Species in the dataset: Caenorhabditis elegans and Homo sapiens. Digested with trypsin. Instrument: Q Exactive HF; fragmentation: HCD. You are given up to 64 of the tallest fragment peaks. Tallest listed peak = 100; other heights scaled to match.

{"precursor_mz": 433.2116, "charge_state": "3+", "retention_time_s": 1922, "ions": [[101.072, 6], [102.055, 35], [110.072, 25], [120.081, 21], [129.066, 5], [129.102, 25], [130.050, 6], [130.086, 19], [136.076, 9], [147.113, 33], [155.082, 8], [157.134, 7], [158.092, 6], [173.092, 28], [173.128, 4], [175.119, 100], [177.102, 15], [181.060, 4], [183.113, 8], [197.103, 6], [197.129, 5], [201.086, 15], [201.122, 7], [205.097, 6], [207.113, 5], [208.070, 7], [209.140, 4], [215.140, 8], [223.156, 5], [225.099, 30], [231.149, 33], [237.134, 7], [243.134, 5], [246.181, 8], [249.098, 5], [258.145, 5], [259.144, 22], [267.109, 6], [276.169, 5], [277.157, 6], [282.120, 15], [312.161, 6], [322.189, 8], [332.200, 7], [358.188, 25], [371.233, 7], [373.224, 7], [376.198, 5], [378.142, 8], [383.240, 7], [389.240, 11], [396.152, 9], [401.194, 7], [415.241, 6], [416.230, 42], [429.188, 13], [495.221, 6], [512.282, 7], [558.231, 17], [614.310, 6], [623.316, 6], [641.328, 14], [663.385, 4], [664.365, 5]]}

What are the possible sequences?
1) SHGFEVEEHVK, high

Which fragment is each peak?
- 102.06: immonium E
- 110.07: immonium H
- 120.08: immonium F
- 129.10: y(1)-18
- 130.09: y(1)-17
- 147.11: y(1)
- 197.10: a(2)
- 225.10: b(2)
- 246.18: y(2)
- 282.12: b(3)
- 312.16: y(5)-18(2+)
- 378.14: int EEH-18
- 383.24: y(3)
- 396.15: int EEH
- 401.19: a(4)
- 429.19: b(4)
- 495.22: int VEEH
- 512.28: y(4)
- 558.23: b(5)
- 623.32: y(5)-18
- 641.33: y(5)

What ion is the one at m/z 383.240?
The ion y(3) gives the peak at m/z 383.240; it corresponds to the last 3 residues (HVK), charge 1+.

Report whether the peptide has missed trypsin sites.
The peptide contains none.

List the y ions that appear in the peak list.
y1, y2, y3, y4 and y5.

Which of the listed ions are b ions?
b2, b3, b4 and b5.